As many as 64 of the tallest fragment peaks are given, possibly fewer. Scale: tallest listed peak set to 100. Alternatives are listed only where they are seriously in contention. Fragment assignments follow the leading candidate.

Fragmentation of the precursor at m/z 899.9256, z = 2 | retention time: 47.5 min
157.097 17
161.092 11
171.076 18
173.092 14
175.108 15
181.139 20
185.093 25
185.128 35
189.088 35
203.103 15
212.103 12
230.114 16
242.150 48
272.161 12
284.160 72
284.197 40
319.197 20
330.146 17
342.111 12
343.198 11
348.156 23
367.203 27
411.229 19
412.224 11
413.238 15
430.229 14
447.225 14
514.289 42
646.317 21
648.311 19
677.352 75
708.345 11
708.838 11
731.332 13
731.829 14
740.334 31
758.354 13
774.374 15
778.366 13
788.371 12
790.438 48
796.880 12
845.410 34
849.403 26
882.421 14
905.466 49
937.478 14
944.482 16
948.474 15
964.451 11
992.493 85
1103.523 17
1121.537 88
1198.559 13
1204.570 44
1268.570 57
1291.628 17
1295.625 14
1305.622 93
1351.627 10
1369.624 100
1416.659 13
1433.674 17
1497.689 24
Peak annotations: 185.128 is y1 | 284.197 is y2 | 413.238 is y3 | 514.289 is y4 | 677.352 is y5 | 790.438 is y6 | 905.466 is y7 | 992.493 is y8 | 1121.537 is y9 | 1268.570 is y10 | 1369.624 is y11 | 1497.689 is y12 | 189.088 is b2 | 430.229 is b4 | 1103.523 is y9-18 | 1204.570 is y10-64 | 1305.622 is y11-64 | 1351.627 is y11-18 | 1433.674 is y12-64 | 740.334 is y12-18^2 | 796.880 is y13-18^2 | 171.076 is b2-18 | 284.160 is b3-18 | 412.224 is b4-18 | 161.092 is a2 | 212.103 is int. QT-18 | 230.114 is int. QT | 242.150 is int. LQ | 343.198 is int. TLQ
Possible peptides:
1) STLQTM(+15.99)ESDIYTEVR(+10.01), very strong, 99%
Modified residues: oxidation on M6 and a heavy SILAC label on R15
Calculated mass: 1797.8330 Da
Precursor error: +2.0 ppm
Share of listed intensity explained: 66%
Protein match: Cytoskeleton-associated protein 4 (CKAP4, Q07065)
Neutral mass: 1797.837 Da
Order taken from the database: S1-T2

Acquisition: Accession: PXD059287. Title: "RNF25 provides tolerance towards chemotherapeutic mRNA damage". Origin (species): Homo sapiens. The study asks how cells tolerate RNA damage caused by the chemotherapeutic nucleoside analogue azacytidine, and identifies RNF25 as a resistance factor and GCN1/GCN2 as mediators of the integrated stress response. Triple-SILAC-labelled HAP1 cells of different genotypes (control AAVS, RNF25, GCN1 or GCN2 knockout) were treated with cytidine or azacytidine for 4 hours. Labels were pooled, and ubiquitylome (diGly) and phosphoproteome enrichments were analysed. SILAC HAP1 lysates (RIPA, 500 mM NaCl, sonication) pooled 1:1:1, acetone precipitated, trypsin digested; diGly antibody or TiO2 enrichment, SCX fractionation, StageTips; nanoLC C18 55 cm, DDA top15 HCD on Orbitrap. Recorded for this sample: strain: HAP1; material: cells; dose: 5 µM; time: 4 hours; extract: diGly (ubiquitin remnant) peptide enrichment. The protease here was trypsin. Setup: Q Exactive Plus, HCD.